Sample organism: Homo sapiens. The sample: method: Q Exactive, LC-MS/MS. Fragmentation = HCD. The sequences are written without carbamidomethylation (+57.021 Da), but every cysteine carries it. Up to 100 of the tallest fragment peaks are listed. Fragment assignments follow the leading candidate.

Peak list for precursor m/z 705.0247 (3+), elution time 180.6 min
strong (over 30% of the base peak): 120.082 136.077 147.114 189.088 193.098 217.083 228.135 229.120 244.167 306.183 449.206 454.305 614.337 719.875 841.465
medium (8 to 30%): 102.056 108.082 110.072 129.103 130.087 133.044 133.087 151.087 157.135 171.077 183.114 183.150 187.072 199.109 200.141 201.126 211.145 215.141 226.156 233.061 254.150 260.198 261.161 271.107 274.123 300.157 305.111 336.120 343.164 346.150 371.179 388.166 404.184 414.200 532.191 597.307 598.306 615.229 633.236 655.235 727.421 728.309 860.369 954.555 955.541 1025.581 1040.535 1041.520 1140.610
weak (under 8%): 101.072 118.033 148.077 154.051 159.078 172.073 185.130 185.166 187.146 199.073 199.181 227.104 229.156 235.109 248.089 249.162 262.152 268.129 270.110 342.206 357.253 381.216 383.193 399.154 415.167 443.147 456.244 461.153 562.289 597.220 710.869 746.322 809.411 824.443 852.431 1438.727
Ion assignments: 147.114 y_1+ +K, 244.167 y_2+ +P, 357.253 y_3+ +L, 454.305 y_4+ +P, 614.337 y_5+ +C, 727.421 y_6+ +L, 841.465 y_7+ +N, 954.555 y_8+ +I, 1025.581 y_9+ +A, 1140.610 y_10+ +N(+0.98), 217.083 b_2+ +SE, 461.153 b_4+ +ED, 532.191 b_5+ +A, 633.236 b_6+ +T, 746.322 b_7+ +L, 860.369 b_8+ +N, 129.103 y_1-H2O+, 130.087 y_1-NH3+, 226.156 y_2-H2O+, 597.307 y_5-NH3+, 824.443 y_7-NH3+, 199.073 b_2-H2O+, 443.147 b_4-H2O+, 615.229 b_6-H2O+, 728.309 b_7-H2O+, 189.088 a_2+, 300.157 int(LN(+0.98)A), 343.164 int(NLN(+0.98)), 371.179 int(LCP), 388.166 int(NLC), 414.200 int(NLN(+0.98)A), 102.056 E immonium, 133.044 C(cam) immonium
Leading candidate: SEEDATLNLN(+0.98)AINLCPLPK
Match probability: 99%
Modifications: deamidation on N10; Molecular formula: C90H149N23O33S; Calculated monoisotopic mass: 2112.0409 Da; Mass error: +5.4 ppm; Matched intensity: 43%; Taxon: Homo sapiens; Neutral mass: 2112.052 Da; Order not fixed by the main ion series: S1-E2, E3-D4